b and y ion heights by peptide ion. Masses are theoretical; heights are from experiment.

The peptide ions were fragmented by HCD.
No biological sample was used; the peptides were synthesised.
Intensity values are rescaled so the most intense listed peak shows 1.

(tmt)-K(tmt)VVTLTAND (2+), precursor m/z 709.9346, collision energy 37
• 134.045 → 0.01 y1
• 248.088 → 0.17 y2
• 319.125 → 0.03 y3
• 420.173 → 0.02 y4
• 443.810 → 1.00 b4++
• 500.352 → 0.64 b5++
• 550.876 → 0.66 b6++
• 586.394 → 0.16 b7++
• 587.428 → 0.17 b1
• 643.416 → 0.10 b8++
• 686.497 → 0.13 b2
• 785.565 → 0.12 b3
• 886.613 → 0.14 b4
• 999.697 → 0.07 b5
• 1100.744 → 0.04 b6
• 1171.781 → 0.01 b7

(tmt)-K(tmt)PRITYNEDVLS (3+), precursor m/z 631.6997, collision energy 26
• 106.050 → 0.04 y1
• 219.134 → 0.23 y2
• 666.414 → 0.02 b7++
• 730.935 → 0.04 b8++
• 788.448 → 1.00 b9++
• 837.983 → 0.90 b10++
• 894.525 → 0.05 b11++

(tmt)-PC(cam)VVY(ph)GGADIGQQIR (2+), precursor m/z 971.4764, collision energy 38
• 175.119 → 0.49 y1
• 288.203 → 0.06 y2
• 416.262 → 0.06 y3
• 487.254 → 0.37 b2
• 586.322 → 0.43 b3
• 601.342 → 0.17 y5
• 685.390 → 0.43 b4
• 714.426 → 1.00 y6
• 829.453 → 0.06 y7
• 928.420 → 0.08 b5
• 957.511 → 0.05 y9
• 1014.533 → 0.14 y10
• 1042.463 → 0.07 b7
• 1113.500 → 0.08 b8
• 1228.527 → 0.39 b9
• 1257.562 → 0.06 y11
• 1356.631 → 0.12 y12
• 1398.633 → 0.05 b11
• 1455.699 → 0.05 y13
• 1654.750 → 0.05 b13

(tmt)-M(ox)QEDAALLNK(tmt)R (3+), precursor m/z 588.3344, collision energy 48
• 175.119 → 0.97 y1
• 266.692 → 0.10 y2++
• 323.714 → 0.06 y3++
• 377.206 → 0.09 b1
• 380.256 → 0.14 y4++
• 436.798 → 0.11 y5++
• 472.316 → 0.22 y6++
• 505.264 → 0.07 b2
• 507.835 → 1.00 y7++
• 532.377 → 0.05 y2
• 565.348 → 0.17 y8++
• 629.869 → 0.13 y9++
• 646.420 → 0.11 y3
• 693.899 → 0.15 y10++
• 749.334 → 0.12 b4
• 759.504 → 0.15 y4
• 820.371 → 0.08 b5
• 872.588 → 0.11 y5
• 891.408 → 0.04 b6
• 943.625 → 0.11 y6
• 1014.662 → 0.11 y7
• 1129.689 → 0.08 y8
• 1258.732 → 0.06 y9

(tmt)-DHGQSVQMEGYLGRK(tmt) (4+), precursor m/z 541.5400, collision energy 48
• 241.632 → 0.89 b2++
• 270.142 → 0.31 b3++
• 295.203 → 0.06 y3++
• 334.172 → 0.43 b4++
• 345.197 → 1.00 b1
• 351.745 → 0.06 y4++
• 376.276 → 0.46 y1
• 377.688 → 0.14 b5++
• 433.276 → 0.04 y5++
• 461.787 → 0.26 y6++
• 482.256 → 0.44 b2
• 526.309 → 0.13 y7++
• 539.278 → 0.57 b3
• 589.398 → 0.05 y3
• 591.829 → 0.15 y8++
• 655.858 → 0.08 y9++
• 667.336 → 0.16 b4
• 702.482 → 0.04 y4
• 705.392 → 0.03 y10++
• 754.368 → 0.07 b5
• 1051.610 → 0.04 y7
• 1182.650 → 0.03 y8

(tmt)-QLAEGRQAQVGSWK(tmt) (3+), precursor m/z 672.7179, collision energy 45
• 358.229 → 1.00 b1
• 376.276 → 0.84 y1
• 442.761 → 0.15 b6++
• 471.313 → 0.63 b2
• 506.790 → 0.06 b7++
• 542.350 → 0.65 b3
• 562.355 → 0.31 y2
• 606.338 → 0.11 b9++
• 649.387 → 0.20 y3
• 671.393 → 0.52 b4
• 673.381 → 0.17 y10++
• 684.383 → 0.08 b11++
• 706.409 → 0.62 y4
• 727.899 → 0.02 b12++
• 728.414 → 0.28 b5
• 737.902 → 0.02 y11++
• 773.420 → 0.03 y12++
• 805.477 → 0.27 y5
• 829.962 → 0.07 y13++
• 884.515 → 0.11 b6
• 933.536 → 0.07 y6
• 1004.573 → 0.09 y7
• 1012.574 → 0.03 b7
• 1083.611 → 0.05 b8
• 1132.631 → 0.06 y8
• 1211.669 → 0.04 b9